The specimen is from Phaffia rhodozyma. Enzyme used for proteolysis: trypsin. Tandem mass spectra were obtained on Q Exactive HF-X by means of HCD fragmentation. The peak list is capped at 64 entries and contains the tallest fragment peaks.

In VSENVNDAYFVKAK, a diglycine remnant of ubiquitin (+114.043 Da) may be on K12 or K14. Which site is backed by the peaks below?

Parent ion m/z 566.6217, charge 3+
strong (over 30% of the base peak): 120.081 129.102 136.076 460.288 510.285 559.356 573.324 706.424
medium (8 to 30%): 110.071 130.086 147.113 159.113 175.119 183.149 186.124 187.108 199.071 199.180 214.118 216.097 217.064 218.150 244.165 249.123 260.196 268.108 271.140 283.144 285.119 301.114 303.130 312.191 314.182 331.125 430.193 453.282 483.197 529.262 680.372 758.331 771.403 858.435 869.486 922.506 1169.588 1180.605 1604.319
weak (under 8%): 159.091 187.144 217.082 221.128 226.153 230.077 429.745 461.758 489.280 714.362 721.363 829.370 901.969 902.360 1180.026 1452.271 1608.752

Modified at K12: VSENVNDAYFVK[GG]AK. Looking at y1 at 147.113 and y2 at 218.150, the match is with K12, not with K14.

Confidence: 0.99
Labelled peaks: 136.076 = imm. Y, 120.081 = imm. F, 706.424 = y5, 460.288 = y3, 559.356 = y4, 129.102 = y1-18, 869.486 = y6, 159.113 = a2, 147.113 = y1, 187.108 = b2, 218.150 = y2, 314.182 = internal K[GG]A, 430.193 = b4, 331.125 = internal SEN, 130.086 = y1-17, 758.331 = b7, 1169.588 = y9, 529.262 = b5, 186.124 = internal NV-28, 214.118 = internal NV, 199.071 = internal SE-18, 301.114 = internal NDA, 489.280 = internal FVK[GG], 829.370 = b8, 217.082 = internal SE, 230.077 = internal ND